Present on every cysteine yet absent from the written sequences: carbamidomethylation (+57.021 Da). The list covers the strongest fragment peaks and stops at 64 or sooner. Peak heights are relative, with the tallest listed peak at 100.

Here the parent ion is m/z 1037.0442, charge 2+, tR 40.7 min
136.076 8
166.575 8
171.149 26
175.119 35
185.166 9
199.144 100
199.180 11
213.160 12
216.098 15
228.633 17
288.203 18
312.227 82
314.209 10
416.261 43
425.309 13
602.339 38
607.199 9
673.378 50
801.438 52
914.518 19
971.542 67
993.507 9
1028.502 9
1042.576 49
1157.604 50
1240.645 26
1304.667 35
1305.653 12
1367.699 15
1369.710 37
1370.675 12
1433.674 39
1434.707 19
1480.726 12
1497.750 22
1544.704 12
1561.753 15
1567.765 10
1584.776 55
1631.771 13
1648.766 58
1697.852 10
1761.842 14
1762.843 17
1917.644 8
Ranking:
1) VVLLSQEM(+15.99)DAGLQAWQLR [very high]
Mods: oxidation on M8 | Molecular formula: C91H149N25O28S | Calculated monoisotopic mass: 2072.0725 Da | Precursor error: +0.7 ppm | Share of listed intensity explained: 80% | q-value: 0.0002 | Protein match: Large ribosomal subunit protein mL52 (MRPL52, Q86TS9) | Taxon: Homo sapiens | Order not shown by the fragments: E7-M8
Peaks accounted for: 175.119 is y1 | 288.203 is y2 | 416.261 is y3 | 602.339 is y4 | 673.378 is y5 | 801.438 is y6 | 914.518 is y7 | 971.542 is y8 | 1042.576 is y9 | 1157.604 is y10 | 1433.674 is y12 | 1561.753 is y13 | 1648.766 is y14 | 1761.842 is y15 | 199.144 is b2 | 312.227 is b3 | 425.309 is b4 | 1240.645 is y11-CH4SO | 1497.750 is y13-CH4SO | 1544.704 is y13-NH3 | 1584.776 is y14-CH4SO | 1697.852 is y15-CH4SO | 171.149 is a2 | 185.166 is internal VL-CO | 213.160 is internal VL | 216.098 is internal SQ | 314.209 is internal LLS | 1762.843 is y15 M+1

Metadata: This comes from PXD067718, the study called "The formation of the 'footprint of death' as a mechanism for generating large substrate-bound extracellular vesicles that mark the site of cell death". Taxonomy: Homo sapiens. Recorded for this sample: strain: A431; treatment: BH3-mimetic cocktail (ABT-737 plus S63845); dose: 2.5 µM ABT-737, 0.5 µM S63845. The peptides result from digestion with trypsin. Instrument used: Orbitrap Eclipse. Fragmentation used: HCD.